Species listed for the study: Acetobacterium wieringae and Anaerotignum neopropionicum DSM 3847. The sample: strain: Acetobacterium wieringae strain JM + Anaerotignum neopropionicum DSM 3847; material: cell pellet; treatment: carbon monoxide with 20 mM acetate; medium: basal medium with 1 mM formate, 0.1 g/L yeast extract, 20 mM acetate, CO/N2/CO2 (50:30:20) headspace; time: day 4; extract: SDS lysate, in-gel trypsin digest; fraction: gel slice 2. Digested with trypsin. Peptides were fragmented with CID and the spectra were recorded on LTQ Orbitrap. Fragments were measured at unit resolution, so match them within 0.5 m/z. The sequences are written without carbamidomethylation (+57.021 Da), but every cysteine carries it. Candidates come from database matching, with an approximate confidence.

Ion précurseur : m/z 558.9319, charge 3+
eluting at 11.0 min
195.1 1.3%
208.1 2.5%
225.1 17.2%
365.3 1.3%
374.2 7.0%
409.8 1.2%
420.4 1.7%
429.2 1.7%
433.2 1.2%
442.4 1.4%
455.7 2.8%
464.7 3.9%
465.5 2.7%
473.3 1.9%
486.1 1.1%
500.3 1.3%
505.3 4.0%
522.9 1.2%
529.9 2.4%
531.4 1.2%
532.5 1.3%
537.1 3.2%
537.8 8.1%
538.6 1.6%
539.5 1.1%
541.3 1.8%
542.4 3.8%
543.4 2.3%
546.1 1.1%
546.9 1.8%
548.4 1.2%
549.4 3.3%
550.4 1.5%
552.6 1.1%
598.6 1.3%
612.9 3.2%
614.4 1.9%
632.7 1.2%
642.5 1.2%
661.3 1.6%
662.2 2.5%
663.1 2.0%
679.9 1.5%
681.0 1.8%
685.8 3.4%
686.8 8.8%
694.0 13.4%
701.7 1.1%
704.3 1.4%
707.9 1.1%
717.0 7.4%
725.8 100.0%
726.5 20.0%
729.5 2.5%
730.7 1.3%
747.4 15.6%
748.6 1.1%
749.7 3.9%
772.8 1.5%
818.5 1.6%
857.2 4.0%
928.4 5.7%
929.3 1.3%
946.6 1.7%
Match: SHPEYDQAPEM[+15.9949]VKK
How sure: confident
Modified residues: oxidation on M11
Precursor mass error: +1.2 ppm
Explained intensity: 54%
Taxon: Anaerotignum neopropionicum
Measured neutral mass: 1673.774 Da
Order taken from the database: P3-E4, Y5-Q7, P9-K14
Annotated peaks: y12 2+ 725.8; b2 225.1; y6 747.4; y12-H2O 2+ 717.0; b8 928.4; b7 857.2; y10 2+ 612.9; b8-H2O 2+ 455.7; y6-H2O 729.5; y13 3+ 529.9; y6-H2O iso1 730.7; b8 iso1 929.3; y6 iso1 748.6